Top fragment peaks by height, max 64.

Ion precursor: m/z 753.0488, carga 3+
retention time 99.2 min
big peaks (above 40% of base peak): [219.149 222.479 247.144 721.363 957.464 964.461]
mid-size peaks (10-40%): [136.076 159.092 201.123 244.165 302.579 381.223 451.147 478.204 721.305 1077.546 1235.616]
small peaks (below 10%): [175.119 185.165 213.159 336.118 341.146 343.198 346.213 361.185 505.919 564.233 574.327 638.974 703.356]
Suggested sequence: FVVLDGYDISAIGWPQDHPK 90%
Theoretical neutral mass: 2256.1215 Da
Mass error: +1.4 ppm
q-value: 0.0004
From protein: Manganese-dependent ADP-ribose/CDP-alcohol diphosphatase (KK1_044186, A0A151QX45)
Residues: 142-161
Species: Cajanus cajan
Order not shown by the fragments: F1-V2, L4-D5, G6-I9, S10-A11, G13-W14, P15-D17, P19-K20
Explained peaks: 244.165 y2; 381.223 y3; 721.363 y6; 361.185 y6^2+; 964.461 y8; 1077.546 y9; 1235.616 y11; 247.144 b2; 346.213 b3; 574.327 b5; 703.356 y6-H2O; 219.149 a2; 185.165 int. VL-CO; 201.123 int. IS; 213.159 int. VL; 336.118 int. DGY; 341.146 int. PQD; 451.147 int. DGYD; 478.204 int. PQDH; 136.076 imm(Y); 159.092 imm(W)

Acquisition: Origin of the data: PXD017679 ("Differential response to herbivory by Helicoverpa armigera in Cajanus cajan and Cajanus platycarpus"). The sample is from Cajanus cajan. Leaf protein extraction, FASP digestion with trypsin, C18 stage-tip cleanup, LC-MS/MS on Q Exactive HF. Experimental condition: material: leaf. Proteins were proteolysed with trypsin. Spectrometer: Q Exactive HF.